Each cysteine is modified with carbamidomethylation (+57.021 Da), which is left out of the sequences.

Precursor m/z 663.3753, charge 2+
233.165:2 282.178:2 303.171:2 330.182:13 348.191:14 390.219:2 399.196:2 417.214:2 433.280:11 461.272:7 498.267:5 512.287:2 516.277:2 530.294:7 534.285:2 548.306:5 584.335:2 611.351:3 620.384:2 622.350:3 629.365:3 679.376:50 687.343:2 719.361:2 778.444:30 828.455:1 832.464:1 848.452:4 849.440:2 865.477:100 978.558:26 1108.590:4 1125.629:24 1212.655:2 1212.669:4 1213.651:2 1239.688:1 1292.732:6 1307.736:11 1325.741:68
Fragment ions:
| m/z | ion |
|---|---|
| 865.477 | y7 |
| 1325.741 | parent |
| 679.376 | y5 |
| 778.444 | y6 |
| 978.558 | y8 |
| 1125.629 | y9 |
| 348.191 | b3 |
| 330.182 | b3-H2O |
| 433.280 | a4 |
| 530.294 | b5-H2O |
| 461.272 | b4 |
| 548.306 | b5 |
| 848.452 | y7-NH3 |
| 1212.669 | y10 |
| 622.350 | y4 |
| 629.365 | b6-H2O |
Leading candidate: LSFISVGNK[hydroxyisobutyryl]FK, very likely, 85%; anything else, long shot, 15%
Modified residues: hydroxyisobutyrylation on K9 | Error: -2.3 ppm | Explained intensity: 86% | Bonds covered: 7 of 10 | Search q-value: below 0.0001 | Source protein: Unconventional myosin-VI (Myo6, Q64331) | Residues: 638-648 | Protein's organism: Mus musculus | Neutral mass: 1324.736 Da | Order not shown by the fragments: N8-K11

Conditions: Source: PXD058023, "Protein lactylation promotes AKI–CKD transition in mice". This one is from Mus musculus. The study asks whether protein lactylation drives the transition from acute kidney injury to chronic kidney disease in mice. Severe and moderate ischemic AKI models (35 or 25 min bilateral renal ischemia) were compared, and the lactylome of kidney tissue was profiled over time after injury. Recorded for this sample: material: kidney. The digest was prepared with trypsin. Acquired on timsTOF Pro. Fragments with a clear isotope pattern were recalculated as singly charged ions.